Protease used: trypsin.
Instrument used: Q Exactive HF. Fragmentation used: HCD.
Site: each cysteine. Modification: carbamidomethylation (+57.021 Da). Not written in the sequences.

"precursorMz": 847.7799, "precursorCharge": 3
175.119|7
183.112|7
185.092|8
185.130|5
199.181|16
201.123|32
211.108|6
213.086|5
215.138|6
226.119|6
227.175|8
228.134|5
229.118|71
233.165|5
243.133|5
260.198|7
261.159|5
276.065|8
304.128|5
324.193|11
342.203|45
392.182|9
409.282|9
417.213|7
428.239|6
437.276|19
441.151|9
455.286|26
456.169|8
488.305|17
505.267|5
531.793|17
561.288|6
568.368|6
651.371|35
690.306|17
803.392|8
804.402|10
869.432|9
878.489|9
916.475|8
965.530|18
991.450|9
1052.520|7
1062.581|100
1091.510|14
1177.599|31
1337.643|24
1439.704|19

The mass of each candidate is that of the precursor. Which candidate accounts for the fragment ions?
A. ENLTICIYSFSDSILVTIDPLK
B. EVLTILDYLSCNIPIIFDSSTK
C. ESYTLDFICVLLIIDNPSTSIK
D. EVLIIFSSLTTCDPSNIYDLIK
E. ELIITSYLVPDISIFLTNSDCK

D - EVLIIFSSLTTCDPSNIYDLIK. Matched b and y ions by option: 1 for A, 2 for B, 1 for C, 13 for D and 1 for E.

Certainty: 0.99
Labelled peaks:
185.092	PS internal
199.181	LI-28 internal
201.123	a2
211.108	b2-18
213.086	DP internal
215.138	LT internal
227.175	LI internal
228.134	NI internal
229.118	b2
233.165	IF-28 internal
260.198	y2
261.159	IF internal
276.065	CD internal
324.193	b3-18
342.203	b3
392.182	IYD internal
437.276	b4-18
455.286	b4
488.305	y4
505.267	IYDL internal
531.793	y9(2+)
568.368	b5
651.371	y5
690.306	PSNIYD internal
878.489	y7
965.530	y8
1062.581	y9
1177.599	y10
1337.643	y11